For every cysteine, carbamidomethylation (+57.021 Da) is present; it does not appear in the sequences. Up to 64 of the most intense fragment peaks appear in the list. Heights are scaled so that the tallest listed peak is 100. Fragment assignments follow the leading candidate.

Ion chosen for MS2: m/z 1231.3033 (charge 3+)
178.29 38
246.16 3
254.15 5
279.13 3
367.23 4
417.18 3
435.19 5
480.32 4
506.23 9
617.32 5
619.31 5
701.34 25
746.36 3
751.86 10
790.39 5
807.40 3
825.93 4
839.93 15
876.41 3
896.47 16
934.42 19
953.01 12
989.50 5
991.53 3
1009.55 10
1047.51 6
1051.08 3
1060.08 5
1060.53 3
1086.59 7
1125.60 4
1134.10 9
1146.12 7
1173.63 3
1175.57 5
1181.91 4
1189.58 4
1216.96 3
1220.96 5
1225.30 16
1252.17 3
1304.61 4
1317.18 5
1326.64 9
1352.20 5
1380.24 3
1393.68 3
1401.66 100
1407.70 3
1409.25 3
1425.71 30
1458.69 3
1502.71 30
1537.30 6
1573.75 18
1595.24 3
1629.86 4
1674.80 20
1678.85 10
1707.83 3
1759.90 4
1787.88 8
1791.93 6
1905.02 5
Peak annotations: 246.16 y2 +AR, 617.32 y5 +SHF, 746.36 y6 +E, 934.42 y8 +GM, 1047.51 y9 +L, 1175.57 y10 +Q, 1304.61 y11 +E, 1401.66 y12 +P, 701.34 y12^2, 1502.71 y13 +T, 751.86 y13^2, 1573.75 y14 +A, 1674.80 y15 +T, 1787.88 y16 +L, 1134.10 y21^2, 1252.17 y23^2 +HV, 1352.20 y25^2 +AE, 1537.30 y28^2 +EQL, 435.19 b3 +E[+14.0157]YQ, 506.23 b4 +A, 619.31 b5 +I, 876.41 b7 +EQ, 989.50 b8 +L, 1060.53 b9 +A, 1189.58 b10 +E, 1326.64 b11 +H, 1425.71 b12 +V, 790.39 b14^2 +PG, 1678.85 b15 +V, 839.93 b15^2, 1791.93 b16 +L, 896.47 b16^2, 1905.02 b17 +L, 953.01 b17^2, 1009.55 b18^2 +L, 1060.08 b19^2 +T, 1146.12 b21^2 +AT, 1125.60 y21-NH3^2, 417.18 b3-H2O, 1407.70 b12-H2O, 1051.08 b19-H2O^2, 1086.59 b20-H2O^2, 279.13 a2, 1225.30 precursor-H2O^3, 254.15 int(VPG), 367.23 int(PGVL), 480.32 int(PGVLL)
Call: E[+14.0157]YQAIEQLAEHVPGVLLLTATPEQLGMESHFAR
Posterior probability: 0.85
Modified residues: methylation on E1; Theoretical neutral mass: 3690.8716 Da; Precursor mass error: +4.5 ppm; Explained intensity: 84%; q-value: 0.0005; Protein match: RNA polymerase-associated protein RapA (rapA, P60241); Position in protein: 295-327; Protein's organism: Escherichia coli; Precursor neutral mass: 3690.888 Da; Order not fixed by the main ion series: E1-Q3, E6-Q7, P13-G14, G26-M27, S29-F31, A32-R33

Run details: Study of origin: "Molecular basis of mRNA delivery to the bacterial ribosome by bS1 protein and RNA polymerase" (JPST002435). The sample is from Escherichia coli. Sample conditions: fraction: peptide SEC fraction 5. For digestion, trypsin was used. Acquisition details: instrument Orbitrap Fusion Lumos, fragmentation HCD.